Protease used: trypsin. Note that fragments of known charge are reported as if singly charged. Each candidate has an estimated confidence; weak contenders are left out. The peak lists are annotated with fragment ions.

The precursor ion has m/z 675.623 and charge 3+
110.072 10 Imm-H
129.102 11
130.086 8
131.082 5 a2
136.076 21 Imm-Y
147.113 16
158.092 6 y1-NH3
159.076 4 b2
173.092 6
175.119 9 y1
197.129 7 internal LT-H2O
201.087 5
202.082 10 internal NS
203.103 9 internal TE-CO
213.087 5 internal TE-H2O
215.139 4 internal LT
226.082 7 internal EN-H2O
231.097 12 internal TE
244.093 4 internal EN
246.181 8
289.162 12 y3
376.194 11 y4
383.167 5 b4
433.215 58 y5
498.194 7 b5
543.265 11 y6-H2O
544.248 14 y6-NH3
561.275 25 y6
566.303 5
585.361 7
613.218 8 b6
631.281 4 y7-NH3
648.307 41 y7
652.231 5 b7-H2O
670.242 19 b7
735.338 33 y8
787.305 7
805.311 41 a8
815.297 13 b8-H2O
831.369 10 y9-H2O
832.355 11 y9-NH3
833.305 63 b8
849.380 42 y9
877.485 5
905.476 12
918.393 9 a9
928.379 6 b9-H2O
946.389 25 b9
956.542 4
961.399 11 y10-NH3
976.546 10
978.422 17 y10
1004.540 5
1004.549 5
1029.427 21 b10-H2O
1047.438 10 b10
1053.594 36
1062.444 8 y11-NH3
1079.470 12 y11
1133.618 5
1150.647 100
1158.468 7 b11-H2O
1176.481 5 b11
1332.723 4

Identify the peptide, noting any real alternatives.
SASHDDGYLTENSSQGSGGR (prob. 99%)

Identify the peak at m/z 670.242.
Ion b7 is the peak at m/z 670.242: the first 7 residues (SASHDDG), charge 1+.

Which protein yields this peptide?
Uncharacterized protein LOC126911087 isoform X1 (LOC126911087, A0A9R0DRU6, Spodoptera frugiperda), residues 91 to 110.